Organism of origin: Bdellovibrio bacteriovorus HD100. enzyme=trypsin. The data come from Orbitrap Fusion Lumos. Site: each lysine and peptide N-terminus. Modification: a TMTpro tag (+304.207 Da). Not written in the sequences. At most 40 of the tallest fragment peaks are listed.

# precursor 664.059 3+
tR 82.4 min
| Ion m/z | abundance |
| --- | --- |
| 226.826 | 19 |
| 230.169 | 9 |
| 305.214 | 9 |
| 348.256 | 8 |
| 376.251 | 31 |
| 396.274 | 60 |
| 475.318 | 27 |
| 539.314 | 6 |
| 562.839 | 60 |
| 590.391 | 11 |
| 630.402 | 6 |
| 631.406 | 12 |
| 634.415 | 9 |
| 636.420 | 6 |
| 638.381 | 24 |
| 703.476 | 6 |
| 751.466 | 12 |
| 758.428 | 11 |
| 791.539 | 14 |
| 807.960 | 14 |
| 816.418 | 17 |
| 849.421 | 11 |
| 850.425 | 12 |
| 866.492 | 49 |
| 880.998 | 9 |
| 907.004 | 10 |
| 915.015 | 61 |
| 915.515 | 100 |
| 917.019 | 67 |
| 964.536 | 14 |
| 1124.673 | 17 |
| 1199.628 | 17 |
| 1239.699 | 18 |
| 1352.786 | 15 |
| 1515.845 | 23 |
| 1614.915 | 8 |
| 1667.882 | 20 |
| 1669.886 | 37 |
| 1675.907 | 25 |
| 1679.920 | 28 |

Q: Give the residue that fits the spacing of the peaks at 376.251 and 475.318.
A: Gap: 99.067 | Match: valine (V) | Residue mass: 99.068

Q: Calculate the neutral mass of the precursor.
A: 1989.155 Da, i.e. (m/z − 1.00728) × 3.

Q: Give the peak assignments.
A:
tag ion	305.214
a(1)+	348.256
b(1)+	376.251
y(4)++	396.274
b(2)+	475.318
y(7)++	562.839
y(2)-NH3+	590.391
b(3)+	638.381
y(3)-NH3+	703.476
b(4)+	751.466
y(10)++	758.428
y(4)+	791.539
y(11)++	807.960
b(5)+	866.492
y(7)+	1124.673
b(8)+	1199.628
y(8)+	1239.699
y(9)+	1352.786
y(10)+	1515.845
y(11)+	1614.915

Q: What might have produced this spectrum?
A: AVYLDFADAIKR
Confidence: 99%